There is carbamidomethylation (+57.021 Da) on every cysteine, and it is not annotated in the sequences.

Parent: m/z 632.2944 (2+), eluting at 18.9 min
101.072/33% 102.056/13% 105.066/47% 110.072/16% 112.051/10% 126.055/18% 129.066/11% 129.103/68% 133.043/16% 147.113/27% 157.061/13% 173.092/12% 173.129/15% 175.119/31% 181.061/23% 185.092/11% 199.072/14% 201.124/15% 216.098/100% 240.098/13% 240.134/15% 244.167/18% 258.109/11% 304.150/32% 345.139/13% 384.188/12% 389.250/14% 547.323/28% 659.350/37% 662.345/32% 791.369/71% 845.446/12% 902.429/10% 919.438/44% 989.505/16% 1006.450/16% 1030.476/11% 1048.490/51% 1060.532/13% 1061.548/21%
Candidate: SQEQEDSATIR
Probability: 99%
Alternative assignments: nothing close
PTMs: none; Chemical formula: C49H82N16O23; Calculated mass: 1262.5739 Da; Precursor mass error: +0.3 ppm; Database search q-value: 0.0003; Protein: Structural maintenance of chromosomes protein (GL50803_00137745, A8B2I5); Position in protein: 315-325; Measured neutral mass: 1262.574 Da
Interpreted peaks: 101.072 is imm. Q | 102.056 is imm. E | 175.119 is y1 | 199.072 is b2-NH3 | 216.098 is b2 | 345.139 is b3 | 389.250 is y3 | 547.323 is y5 | 662.345 is y6 | 902.429 is y8-NH3 | 919.438 is y8 | 1030.476 is y9-H2O | 1048.490 is y9

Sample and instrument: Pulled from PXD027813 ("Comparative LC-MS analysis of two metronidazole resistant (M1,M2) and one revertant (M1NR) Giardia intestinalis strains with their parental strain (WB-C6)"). The sample was obtained from Giardia lamblia ATCC 50803. The sample: material: trophozoite cells; medium: TYI-S-33; strain: WB-C6; genotype: parental, metronidazole sensitive. Proteolytic enzyme: trypsin. The spectra come from Q Exactive Plus, and fragmentation was by HCD.